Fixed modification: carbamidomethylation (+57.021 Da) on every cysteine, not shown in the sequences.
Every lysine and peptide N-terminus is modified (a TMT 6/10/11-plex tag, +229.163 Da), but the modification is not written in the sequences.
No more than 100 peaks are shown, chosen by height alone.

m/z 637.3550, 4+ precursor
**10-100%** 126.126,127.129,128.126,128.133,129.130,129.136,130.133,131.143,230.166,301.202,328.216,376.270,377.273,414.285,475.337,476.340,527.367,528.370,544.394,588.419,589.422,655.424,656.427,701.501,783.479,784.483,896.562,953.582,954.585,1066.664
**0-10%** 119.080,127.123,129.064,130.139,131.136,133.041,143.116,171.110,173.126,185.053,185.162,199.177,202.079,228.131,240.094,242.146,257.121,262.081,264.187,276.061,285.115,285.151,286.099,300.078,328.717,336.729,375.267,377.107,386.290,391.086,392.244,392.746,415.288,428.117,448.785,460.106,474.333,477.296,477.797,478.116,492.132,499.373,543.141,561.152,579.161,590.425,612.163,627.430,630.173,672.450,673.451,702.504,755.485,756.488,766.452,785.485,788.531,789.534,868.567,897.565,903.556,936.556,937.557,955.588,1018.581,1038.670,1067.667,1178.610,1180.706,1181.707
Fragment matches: 376.270 [y1 +K], 475.337 [y2 +V], 588.419 [y3 +L], 701.501 [y4 +I], 788.531 [y5 +S], 903.556 [y6 +D], 1018.581 [y7 +D], 1178.610 [y8 +C], 301.202 [b1 +A], 414.285 [b2 +I], 527.367 [b3 +L], 655.424 [b4 +Q], 783.479 [b5 +Q], 896.562 [b6 +L], 953.582 [b7 +G], 1066.664 [b8 +L], 1180.706 [b9 +N], 766.452 [b5-17], 936.556 [b7-17], 386.290 [a2], 499.373 [a3], 627.430 [a4], 755.485 [a5], 868.567 [a6], 1038.670 [a8], 143.116 [int LG-28], 171.110 [int LG], 202.079 [int NS], 228.131 [int LN], 242.146 [int LQ], 257.121 [int QQ], 262.081 [int TC], 276.061 [int CD], 285.151 [int GLN], 377.107 [int TCD], 391.086 [int CDD], 478.116 [int CDDS], 492.132 [int TCDD], 133.041 [C(cam) immonium], 230.166 [whole tag], 126.126 [reporter ion], 127.123 [reporter ion], 127.129 [reporter ion], 128.126 [reporter ion], 128.133 [reporter ion], 129.130 [reporter ion], 129.136 [reporter ion], 130.133 [reporter ion], 130.139 [reporter ion], 131.136 [reporter ion], 131.143 [reporter ion], 377.273 [y1 iso1], 415.288 [b2 iso1], 476.340 [y2 iso1], 528.370 [b3 iso1], 589.422 [y3 iso1], 590.425 [y3 iso2], 656.427 [b4 iso1], 702.504 [y4 iso1], 756.488 [a5 iso1], 784.483 [b5 iso1], 785.485 [b5 iso2], 789.534 [y5 iso1], 897.565 [b6 iso1], 937.557 [b7-17 iso1], 954.585 [b7 iso1], 955.588 [b7 iso2], 1067.667 [b8 iso1], 1181.707 [b9 iso1]
Hits:
1. AILQQLGLNSTCDDSILVK [0.99]
Modified residues: only the fixed ones | Chemical formula: C105[13C]8H194N26[15N]2O35S | Monoisotopic mass: 2545.4191 Da | Precursor mass error: -11.1 ppm | Intensity explained: 89% | Bond coverage: 17 of 18 | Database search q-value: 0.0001 | Source protein: Hexokinase-1 (Hk1, P17710) | Species: Mus musculus | Neutral mass: 2545.391 Da | Order not fixed by the main ion series: S10-T11

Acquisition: Sample from Mus musculus. Sample conditions: run type: fraction series; material: striatum; mixed conditions: vehicle + L-dopa and sitagliptin + L-dopa; fraction: fraction 01. The peptides result from digestion with trypsin. Mass spectrometer Orbitrap Exploris 240, fragmentation HCD.